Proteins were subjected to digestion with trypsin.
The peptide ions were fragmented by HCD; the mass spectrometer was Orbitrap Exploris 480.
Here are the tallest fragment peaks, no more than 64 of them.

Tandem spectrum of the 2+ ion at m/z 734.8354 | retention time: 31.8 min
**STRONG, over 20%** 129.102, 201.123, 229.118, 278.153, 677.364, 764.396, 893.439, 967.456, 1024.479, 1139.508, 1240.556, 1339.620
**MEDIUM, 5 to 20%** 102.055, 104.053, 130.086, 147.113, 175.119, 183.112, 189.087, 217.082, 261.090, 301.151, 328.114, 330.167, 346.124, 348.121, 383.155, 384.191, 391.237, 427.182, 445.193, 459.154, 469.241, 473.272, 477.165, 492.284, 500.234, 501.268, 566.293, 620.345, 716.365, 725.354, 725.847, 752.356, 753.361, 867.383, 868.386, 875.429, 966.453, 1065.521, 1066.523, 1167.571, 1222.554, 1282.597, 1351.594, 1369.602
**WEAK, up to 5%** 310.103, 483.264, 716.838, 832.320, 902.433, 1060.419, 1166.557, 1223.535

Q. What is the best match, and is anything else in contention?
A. VETDMESGQTIMK (confidence 0.99)

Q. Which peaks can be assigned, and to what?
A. 102.055 is imm E; 104.053 is imm M; 129.102 is y1-18; 130.086 is y1-17; 147.113 is y1; 189.087 is int TD-28; 201.123 is a2; 217.082 is int TD; 229.118 is b2; 261.090 is int ME; 278.153 is y2; 328.114 is int ETD-18; 330.167 is b3; 346.124 is int ETD; 348.121 is int TDM; 391.237 is y3; 427.182 is b4-18; 445.193 is b4; 477.165 is int ETDM; 492.284 is y4; 620.345 is y5; 677.364 is y6; 764.396 is y7; 875.429 is y8-18; 893.439 is y8; 1024.479 is y9; 1060.419 is b10-18; 1139.508 is y10; 1222.554 is y11-18; 1223.535 is y11-17; 1240.556 is y11; 1351.594 is y12-18; 1369.602 is y12
Probably mixed in: KGDTVVDADEYVR/2 at m/z 733.86, with 175.119 is y1; 301.151 is b3; 501.268 is b5; 566.293 is y4; 752.356 is y6; 867.383 is y7; 966.453 is y8; 1065.521 is y9